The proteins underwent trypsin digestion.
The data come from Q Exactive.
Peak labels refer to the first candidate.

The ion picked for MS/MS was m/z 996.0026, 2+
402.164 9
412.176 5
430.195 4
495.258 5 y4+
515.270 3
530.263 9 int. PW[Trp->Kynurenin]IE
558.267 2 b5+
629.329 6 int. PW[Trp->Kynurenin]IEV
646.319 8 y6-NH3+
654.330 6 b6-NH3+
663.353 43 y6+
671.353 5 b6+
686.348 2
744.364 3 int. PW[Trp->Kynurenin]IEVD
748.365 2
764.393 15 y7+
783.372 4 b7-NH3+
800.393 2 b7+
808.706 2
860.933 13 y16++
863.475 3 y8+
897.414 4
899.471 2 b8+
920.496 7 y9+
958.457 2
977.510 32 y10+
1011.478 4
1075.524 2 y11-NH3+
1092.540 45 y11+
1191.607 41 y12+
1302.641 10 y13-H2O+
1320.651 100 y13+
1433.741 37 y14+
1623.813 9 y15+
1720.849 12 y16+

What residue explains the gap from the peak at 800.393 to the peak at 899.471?
Peak-to-peak difference 99.078; matches valine (V), residue mass 99.068.

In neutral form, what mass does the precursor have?
1989.991 Da. Working: subtract the proton mass 1.00728 from the m/z, then multiply by 2.

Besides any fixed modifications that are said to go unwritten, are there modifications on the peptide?
Yes (oxidation to kynurenine on W5).

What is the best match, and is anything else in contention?
GVNPW[Trp->Kynurenin]IEVDGGVTPANAYK, 0.90

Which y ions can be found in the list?
y4, y6, y7, y8, y9, y10, y11, y12, y13, y14, y15 and y16.

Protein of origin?
Ribulose-5-phosphate-3-epimerase, chloroplastic (RPE, Q9SAU2), residues 224 to 242; number of other genes with the same peptide: 1.

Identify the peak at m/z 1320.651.
m/z 1320.651 is assigned as y13+, that is, the last 13 residues (EVDGGVTPANAYK), charge 1+.